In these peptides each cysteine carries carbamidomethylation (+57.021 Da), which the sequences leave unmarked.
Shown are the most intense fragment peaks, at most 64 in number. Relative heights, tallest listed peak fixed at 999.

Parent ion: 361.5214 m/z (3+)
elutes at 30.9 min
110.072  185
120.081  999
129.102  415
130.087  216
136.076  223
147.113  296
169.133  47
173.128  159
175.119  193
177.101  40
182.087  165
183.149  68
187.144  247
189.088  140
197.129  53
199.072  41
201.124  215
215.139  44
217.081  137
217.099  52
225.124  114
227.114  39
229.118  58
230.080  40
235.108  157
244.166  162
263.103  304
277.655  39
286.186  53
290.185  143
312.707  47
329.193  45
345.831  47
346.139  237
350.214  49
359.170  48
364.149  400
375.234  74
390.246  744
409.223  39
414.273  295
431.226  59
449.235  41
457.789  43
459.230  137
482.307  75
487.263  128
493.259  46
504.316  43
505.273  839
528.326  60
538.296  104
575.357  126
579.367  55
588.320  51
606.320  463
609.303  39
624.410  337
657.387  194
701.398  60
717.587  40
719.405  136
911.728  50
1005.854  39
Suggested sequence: FDTLTDSRK
Posterior probability: 0.99
Chemical formula: C46H75N13O17 | Precursor error: +1.8 ppm | Explained intensity: 60% | Bonds covered: 6 of 8 | Organism: Homo sapiens | Precursor neutral mass: 1081.542 Da
Fragment ions:
147.113  y1
390.246  y3
505.273  y4
606.320  y5
719.405  y6
263.103  b2
364.149  b3
129.102  y1-H2O
130.087  y1-NH3
286.186  y2-NH3
487.263  y4-H2O
701.398  y6-H2O
346.139  b3-H2O
235.108  a2
187.144  TL-CO internal
189.088  DT-CO internal
197.129  TL-H2O internal
199.072  DT-H2O internal
215.139  TL internal
217.081  DT internal
359.170  DSR internal
120.081  imm F

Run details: Source organism: Homo sapiens. Protease used: trypsin. Method used for fragmentation: HCD.